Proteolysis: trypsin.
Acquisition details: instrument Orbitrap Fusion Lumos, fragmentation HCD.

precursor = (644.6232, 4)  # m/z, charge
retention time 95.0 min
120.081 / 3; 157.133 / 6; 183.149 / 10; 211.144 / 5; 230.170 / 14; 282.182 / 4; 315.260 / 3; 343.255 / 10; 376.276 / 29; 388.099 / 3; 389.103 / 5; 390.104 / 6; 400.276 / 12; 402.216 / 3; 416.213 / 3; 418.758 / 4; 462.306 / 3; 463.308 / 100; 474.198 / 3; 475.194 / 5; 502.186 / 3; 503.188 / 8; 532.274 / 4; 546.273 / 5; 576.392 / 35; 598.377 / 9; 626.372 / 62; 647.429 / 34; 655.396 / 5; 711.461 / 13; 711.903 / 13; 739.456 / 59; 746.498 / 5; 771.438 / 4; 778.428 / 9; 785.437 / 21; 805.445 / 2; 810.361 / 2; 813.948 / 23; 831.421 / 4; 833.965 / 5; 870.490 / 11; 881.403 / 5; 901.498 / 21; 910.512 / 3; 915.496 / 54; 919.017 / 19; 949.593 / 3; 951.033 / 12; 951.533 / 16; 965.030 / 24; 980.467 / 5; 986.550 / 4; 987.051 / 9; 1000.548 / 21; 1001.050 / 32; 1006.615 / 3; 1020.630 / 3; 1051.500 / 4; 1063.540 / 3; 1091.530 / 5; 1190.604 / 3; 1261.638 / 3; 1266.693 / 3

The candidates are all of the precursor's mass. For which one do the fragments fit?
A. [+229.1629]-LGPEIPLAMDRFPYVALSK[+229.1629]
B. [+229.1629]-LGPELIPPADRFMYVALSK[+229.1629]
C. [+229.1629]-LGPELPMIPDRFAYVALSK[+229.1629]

A, which is [+229.1629]-LGPEIPLAMDRFPYVALSK[+229.1629]. b and y ions with a match: 24 for A, 16 for B and 15 for C.

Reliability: confident, 99%
Peak labels:
120.081: F immonium
183.149: internal IP-CO
211.144: internal IP
230.170: cleaved tag
282.182: internal PLA
315.260: a1
343.255: b1
376.276: y1
400.276: b2
463.308: y2
576.392: y3
598.377: a4
626.372: b4
647.429: y4
655.396: y9²⁺
711.461: a5
711.903: b11²⁺
739.456: b5
746.498: y5
778.428: y11²⁺
785.437: b12²⁺
813.948: y12²⁺
833.965: b13²⁺
870.490: y13²⁺
915.496: b14²⁺
919.017: y14²⁺
949.593: b7
965.030: b15²⁺
1000.548: b16²⁺
1001.050: b16²⁺ 13C
1006.615: y7
1020.630: b8
1266.693: b10